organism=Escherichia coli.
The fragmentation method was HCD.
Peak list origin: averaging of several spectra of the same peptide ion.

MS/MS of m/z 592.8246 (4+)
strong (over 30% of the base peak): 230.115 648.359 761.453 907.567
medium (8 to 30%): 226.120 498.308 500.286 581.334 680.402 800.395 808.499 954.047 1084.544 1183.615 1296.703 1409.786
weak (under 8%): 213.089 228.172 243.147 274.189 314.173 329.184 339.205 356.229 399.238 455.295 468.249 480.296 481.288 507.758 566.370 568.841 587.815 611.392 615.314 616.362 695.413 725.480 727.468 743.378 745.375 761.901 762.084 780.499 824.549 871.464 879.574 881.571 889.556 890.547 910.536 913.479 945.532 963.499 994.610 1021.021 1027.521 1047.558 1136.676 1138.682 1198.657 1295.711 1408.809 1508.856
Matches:
  M[Oxidation]ASRGVNKVILVGNLGQDPEVR 0.99
Formula: C100H174N32O32S
Calculated monoisotopic mass: 2367.2693 Da
Matched intensity: 26%
Bond coverage: 13 of 21
From protein: Single-stranded DNA-binding protein (ssb, P0AGE0)
Protein's organism: Escherichia coli
Annotated peaks:
- y2+, 274.189
- GVNK internal, 399.238
- NKVI internal, 455.295
- y4+, 500.286
- y5+, 615.314
- y6+, 743.378
- y7+, 800.395
- y8+, 913.479
- y18-NH3++, 945.532
- y18++, 954.047
- y9+, 1027.521
- y10+, 1084.544
- y11+, 1183.615
- y12+, 1296.703
- y13+, 1409.786
- y14+, 1508.856